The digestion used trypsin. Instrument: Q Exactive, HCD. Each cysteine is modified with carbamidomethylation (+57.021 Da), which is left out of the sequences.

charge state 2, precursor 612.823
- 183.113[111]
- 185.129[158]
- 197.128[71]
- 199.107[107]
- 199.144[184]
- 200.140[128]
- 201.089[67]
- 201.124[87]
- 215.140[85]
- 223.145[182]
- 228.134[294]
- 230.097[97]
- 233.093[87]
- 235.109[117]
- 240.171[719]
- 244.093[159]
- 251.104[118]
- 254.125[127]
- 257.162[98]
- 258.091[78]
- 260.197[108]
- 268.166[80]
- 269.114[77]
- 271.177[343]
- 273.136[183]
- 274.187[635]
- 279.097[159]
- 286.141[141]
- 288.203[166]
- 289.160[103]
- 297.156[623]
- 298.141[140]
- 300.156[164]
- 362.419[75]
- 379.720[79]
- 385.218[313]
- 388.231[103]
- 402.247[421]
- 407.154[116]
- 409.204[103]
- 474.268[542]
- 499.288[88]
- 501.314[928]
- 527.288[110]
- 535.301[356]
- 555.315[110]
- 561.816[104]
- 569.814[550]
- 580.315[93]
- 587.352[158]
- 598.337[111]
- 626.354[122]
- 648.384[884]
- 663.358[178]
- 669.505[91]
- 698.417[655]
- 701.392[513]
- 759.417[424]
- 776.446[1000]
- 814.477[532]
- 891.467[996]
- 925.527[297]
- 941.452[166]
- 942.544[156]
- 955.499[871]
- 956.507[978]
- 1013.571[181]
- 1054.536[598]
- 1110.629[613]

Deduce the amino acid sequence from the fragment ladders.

Converting the precursor at m/z 612.823 (2+) to neutral mass gives 1223.631 Da.

y ladder from the C-terminus, baseline water + proton = 19.018:
y2 288.203: +269.185 = maybe L/I + R; order not shown
y3 402.247: +114.044 = N
y4 501.314: +99.067 = V
y5 648.384: +147.070 = F
y6 776.446: +128.062 = Q
y7 891.467: +115.021 = D
y8 1054.536: +163.069 = Y
End of the y ladder to MH+: 170.10 = maybe A + V, or G + L/I; order not shown

Combined: <170.10>YDQFVN<269.185>. These steps give only the mass of each gap.

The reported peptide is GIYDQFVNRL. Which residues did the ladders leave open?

170.10 = GI (calculated 170.106)
269.185 = RL (calculated 269.185)
The peptide's calculated mass is 1223.630 Da.

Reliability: 0.99
Peak labels:
| m/z | ion |
|---|---|
| 271.18 | y2-NH3 |
| 288.20 | y2 |
| 385.22 | y3-NH3 |
| 402.25 | y3 |
| 407.15 | int(YDQ) |
| 501.31 | y4 |
| 648.38 | y5 |
| 759.42 | y6-NH3 |
| 776.45 | y6 |
| 891.47 | y7 |
| 1054.54 | y8 |